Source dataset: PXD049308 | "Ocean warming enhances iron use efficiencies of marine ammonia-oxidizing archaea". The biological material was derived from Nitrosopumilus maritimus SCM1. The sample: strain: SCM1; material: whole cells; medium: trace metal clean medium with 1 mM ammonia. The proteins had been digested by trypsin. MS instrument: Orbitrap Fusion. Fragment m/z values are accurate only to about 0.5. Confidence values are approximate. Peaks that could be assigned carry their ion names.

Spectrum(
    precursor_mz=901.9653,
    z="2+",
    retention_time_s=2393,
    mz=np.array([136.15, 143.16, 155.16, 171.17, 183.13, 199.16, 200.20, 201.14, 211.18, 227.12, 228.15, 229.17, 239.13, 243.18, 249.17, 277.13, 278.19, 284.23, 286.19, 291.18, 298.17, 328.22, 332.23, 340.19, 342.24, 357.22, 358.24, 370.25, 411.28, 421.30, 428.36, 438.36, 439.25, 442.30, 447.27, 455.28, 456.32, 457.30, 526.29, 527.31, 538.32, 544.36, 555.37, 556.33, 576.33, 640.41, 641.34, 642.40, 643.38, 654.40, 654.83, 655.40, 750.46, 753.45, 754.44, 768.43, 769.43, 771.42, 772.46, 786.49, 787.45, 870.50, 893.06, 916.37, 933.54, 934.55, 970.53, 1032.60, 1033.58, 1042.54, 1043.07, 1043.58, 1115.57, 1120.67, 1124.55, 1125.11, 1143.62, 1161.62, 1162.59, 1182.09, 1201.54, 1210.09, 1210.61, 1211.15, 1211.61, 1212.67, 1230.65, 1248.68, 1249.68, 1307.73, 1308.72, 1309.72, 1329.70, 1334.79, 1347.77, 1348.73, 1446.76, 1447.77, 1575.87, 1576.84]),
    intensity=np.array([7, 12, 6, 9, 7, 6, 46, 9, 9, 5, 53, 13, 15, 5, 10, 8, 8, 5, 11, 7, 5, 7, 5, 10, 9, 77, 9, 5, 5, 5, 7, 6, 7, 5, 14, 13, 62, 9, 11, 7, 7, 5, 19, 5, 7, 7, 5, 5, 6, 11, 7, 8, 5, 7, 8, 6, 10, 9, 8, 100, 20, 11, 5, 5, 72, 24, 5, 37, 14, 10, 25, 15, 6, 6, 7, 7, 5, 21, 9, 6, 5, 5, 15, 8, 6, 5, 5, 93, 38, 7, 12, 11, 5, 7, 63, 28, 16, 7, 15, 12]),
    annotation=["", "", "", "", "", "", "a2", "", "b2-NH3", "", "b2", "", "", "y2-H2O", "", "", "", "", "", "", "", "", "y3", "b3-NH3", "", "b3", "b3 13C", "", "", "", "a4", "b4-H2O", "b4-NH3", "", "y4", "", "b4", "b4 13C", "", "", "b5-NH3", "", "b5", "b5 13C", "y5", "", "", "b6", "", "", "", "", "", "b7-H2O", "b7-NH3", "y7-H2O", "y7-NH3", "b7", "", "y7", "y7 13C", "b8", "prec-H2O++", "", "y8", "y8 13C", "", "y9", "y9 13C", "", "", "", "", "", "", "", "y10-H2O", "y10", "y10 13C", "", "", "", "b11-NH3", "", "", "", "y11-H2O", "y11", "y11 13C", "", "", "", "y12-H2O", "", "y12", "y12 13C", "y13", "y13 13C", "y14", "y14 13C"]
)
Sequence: NIEVVSEVFPLEDANK (0.99)
Modified residues: none
Precursor error: +3.5 ppm
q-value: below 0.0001
Organism: Nitrosopumilus maritimus
Neutral mass: 1801.916 Da
Stretches of unproven order: N1-I2, P10-L11, A14-K16